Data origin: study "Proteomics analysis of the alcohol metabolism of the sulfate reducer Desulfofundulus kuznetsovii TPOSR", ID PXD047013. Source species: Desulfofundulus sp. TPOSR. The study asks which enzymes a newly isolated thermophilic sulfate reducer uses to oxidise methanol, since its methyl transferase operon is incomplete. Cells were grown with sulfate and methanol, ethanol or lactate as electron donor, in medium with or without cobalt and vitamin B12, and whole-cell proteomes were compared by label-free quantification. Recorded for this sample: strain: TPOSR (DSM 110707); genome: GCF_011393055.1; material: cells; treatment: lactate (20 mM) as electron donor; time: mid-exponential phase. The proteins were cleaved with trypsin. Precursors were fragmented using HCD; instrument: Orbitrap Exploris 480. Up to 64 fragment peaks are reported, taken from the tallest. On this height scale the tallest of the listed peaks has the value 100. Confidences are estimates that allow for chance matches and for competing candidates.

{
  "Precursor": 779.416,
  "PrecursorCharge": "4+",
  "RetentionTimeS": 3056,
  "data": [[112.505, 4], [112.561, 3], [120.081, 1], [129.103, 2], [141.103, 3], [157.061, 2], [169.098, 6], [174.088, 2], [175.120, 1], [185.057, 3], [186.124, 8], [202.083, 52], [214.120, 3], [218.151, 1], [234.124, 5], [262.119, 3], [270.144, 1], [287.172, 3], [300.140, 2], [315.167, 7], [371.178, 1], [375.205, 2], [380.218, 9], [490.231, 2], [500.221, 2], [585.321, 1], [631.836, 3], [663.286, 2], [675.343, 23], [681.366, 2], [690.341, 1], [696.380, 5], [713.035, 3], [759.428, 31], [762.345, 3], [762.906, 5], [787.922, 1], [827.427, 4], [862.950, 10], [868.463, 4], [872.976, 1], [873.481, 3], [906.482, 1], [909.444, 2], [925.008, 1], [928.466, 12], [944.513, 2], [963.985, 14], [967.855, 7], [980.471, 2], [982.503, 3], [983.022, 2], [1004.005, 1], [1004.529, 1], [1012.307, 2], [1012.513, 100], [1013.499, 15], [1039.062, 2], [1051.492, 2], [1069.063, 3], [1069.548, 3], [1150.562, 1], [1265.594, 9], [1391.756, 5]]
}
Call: NVSVDIMREALAAGINAFGENRVQELVAK
Est. probability: 60%
Lower-ranked matches: something else - 40%
Annotation: 186.124 = a2, 967.855 = y27+++, 214.120 = b2, 129.103 = y1-H2O, 872.976 = y16++, 120.081 = imm F, 787.922 = y14++, 218.151 = y2
Probable co-eluting peptide: NFLDIMNVPYTIVKGDLETR [z=3] - 175.120 = y1, 262.119 = b2, 375.205 = b3, 490.231 = b4, 690.341 = y6, 1391.756 = y12